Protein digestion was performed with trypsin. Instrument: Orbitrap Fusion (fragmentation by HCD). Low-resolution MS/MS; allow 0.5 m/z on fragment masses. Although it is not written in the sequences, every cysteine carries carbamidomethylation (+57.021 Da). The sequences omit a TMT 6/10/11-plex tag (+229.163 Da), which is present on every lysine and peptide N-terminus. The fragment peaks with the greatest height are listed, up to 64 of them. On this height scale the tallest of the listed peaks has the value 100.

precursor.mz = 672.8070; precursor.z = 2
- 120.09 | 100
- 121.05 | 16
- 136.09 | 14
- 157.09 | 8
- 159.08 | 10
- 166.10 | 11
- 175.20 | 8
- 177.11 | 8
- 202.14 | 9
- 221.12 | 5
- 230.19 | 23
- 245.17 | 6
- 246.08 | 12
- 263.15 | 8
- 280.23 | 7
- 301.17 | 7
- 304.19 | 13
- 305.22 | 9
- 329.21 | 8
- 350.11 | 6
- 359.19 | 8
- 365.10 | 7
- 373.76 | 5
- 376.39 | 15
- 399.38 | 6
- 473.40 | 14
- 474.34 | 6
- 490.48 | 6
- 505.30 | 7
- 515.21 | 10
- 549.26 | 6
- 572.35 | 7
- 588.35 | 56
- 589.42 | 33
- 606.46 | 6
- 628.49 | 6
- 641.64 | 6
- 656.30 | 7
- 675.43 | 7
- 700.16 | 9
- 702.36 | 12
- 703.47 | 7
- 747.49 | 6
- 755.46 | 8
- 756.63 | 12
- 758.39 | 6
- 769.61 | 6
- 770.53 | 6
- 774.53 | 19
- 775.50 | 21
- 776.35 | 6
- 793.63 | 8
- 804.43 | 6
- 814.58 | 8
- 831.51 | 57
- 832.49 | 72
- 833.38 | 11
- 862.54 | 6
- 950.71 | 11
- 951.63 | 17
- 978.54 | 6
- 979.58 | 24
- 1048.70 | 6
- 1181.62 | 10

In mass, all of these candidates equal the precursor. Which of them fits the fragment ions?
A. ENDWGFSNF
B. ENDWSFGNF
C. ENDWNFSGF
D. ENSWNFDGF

Option: A; peptide: ENDWGFSNF.

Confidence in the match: very high
Peak annotations: 120.09 [immonium F], 831.51 [b5], 588.35 [b3], 774.53 [b4], 473.40 [b2], 166.10 [y1], 159.08 [immonium W], 359.19 [b1], 263.15 [y2-NH3], 814.58 [b5-NH3], 280.23 [y2], 1048.70 [b7-NH3], 978.54 [b6]